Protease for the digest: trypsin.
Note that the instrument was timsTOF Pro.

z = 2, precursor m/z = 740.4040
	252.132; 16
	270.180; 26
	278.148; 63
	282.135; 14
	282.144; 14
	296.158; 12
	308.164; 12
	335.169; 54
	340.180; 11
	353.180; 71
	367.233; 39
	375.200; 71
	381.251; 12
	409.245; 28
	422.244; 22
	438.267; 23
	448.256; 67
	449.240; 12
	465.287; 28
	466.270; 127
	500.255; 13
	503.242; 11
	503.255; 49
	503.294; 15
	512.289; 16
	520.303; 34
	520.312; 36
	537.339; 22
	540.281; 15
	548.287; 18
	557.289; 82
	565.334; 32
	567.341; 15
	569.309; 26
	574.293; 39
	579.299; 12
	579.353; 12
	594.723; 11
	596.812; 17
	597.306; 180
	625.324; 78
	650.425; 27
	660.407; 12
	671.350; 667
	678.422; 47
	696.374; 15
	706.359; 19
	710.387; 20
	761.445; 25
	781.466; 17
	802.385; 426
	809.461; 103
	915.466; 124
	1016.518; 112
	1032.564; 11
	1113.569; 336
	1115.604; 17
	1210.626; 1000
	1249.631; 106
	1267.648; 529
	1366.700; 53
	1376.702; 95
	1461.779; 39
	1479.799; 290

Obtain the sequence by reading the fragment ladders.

From precursor m/z 740.4040 and charge 2+, the neutral mass comes to 1478.793 Da.

y ladder from the C-terminus, baseline water + proton = 19.018:
y 375.200: +356.182 = an open gap
y 503.255: +128.055 = Q
y 574.293: +71.038 = A
y 671.350: +97.057 = P
y 802.385: +131.035 = M
y 915.466: +113.081 = L/I
y 1016.518: +101.052 = T
y 1113.569: +97.051 = P
y 1210.626: +97.057 = P
y 1267.648: +57.022 = G
y 1366.700: +99.052 = V
The last y ion falls 113.10 short of MH+, which corresponds to L/I

We read the b series from the N-terminus, starting from a proton (1.007):
b 270.180: +269.173 = maybe L/I + R; order not shown
b 367.233: +97.053 = P
b 565.334: +198.101 = maybe P + T; order not shown
b 678.422: +113.088 = L/I
b 809.461: +131.039 = M

These singly charged ions give only part of the sequence: LVGPPTLMPAQ[356.182 Da]. Each L may be isoleucine.

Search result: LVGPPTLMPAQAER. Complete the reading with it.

The gap of 356.182 is AER, calculated 356.181.
The peptide's calculated mass is 1478.792 Da.

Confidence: 99%
Assigned peaks: 252.132 is int. GPP, 270.180 is b3, 278.148 is int. PPT-H2O, 296.158 is int. PPT, 353.180 is int. GPPT, 367.233 is b4, 375.200 is y3, 409.245 is int. PPTL, 449.240 is y8-H2O++, 500.255 is y9-NH3++, 503.255 is y4, 537.339 is a6, 540.281 is int. PPTLM, 548.287 is y10-H2O++, 557.289 is y10++, 565.334 is b6, 574.293 is y5, 596.812 is y11-H2O++, 597.306 is y11-NH3++, 625.324 is y12-H2O++, 650.425 is a7, 660.407 is b7-H2O, 671.350 is y6, 678.422 is b7, 781.466 is a8, 802.385 is y7, 809.461 is b8, 915.466 is y8, 1016.518 is y9, 1113.569 is y10, 1210.626 is y11, 1249.631 is y12-H2O, 1267.648 is y12, 1366.700 is y13, 1479.799 is precursor